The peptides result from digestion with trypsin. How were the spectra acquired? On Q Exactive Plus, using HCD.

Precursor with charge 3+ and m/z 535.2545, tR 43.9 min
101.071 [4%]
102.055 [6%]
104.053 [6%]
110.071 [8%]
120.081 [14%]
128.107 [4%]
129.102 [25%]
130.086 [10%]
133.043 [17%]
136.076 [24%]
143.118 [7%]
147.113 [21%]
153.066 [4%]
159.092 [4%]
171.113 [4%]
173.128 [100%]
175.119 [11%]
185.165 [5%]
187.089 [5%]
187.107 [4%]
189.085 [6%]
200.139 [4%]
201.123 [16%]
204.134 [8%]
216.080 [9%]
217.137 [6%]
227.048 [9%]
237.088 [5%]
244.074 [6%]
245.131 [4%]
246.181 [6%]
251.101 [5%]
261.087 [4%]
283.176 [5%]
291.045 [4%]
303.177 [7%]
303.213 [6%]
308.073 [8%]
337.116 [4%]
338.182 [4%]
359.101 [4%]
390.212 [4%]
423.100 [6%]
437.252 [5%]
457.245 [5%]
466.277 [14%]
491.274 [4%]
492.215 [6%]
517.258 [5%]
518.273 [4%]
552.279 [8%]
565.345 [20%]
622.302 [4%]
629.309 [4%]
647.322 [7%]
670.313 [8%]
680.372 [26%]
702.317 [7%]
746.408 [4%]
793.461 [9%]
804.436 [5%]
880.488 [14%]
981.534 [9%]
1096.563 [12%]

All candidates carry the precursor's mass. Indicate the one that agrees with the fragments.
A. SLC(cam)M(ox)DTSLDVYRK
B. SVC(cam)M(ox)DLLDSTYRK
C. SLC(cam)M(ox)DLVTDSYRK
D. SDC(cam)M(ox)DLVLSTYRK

A. The counts of b and y ions that match are 14 for A, 5 for B, 9 for C and 3 for D.

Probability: 99%
Matched peaks: 147.113 -> y(1); 303.213 -> y(2); 466.277 -> y(3); 565.345 -> y(4); 283.176 -> y(4)++; 680.372 -> y(5); 793.461 -> y(6); 880.488 -> y(7); 981.534 -> y(8); 491.274 -> y(8)++; 1096.563 -> y(9); 622.302 -> y(10)++; 702.317 -> y(11)++; 201.123 -> b(2); 129.102 -> y(1)-H2O; 130.086 -> y(1)-NH3; 173.128 -> a(2); 189.085 -> internal TS; 308.073 -> internal C(cam)M(ox); 423.100 -> internal C(cam)M(ox)D; 104.053 -> imm M; 133.043 -> imm C(cam); 136.076 -> imm Y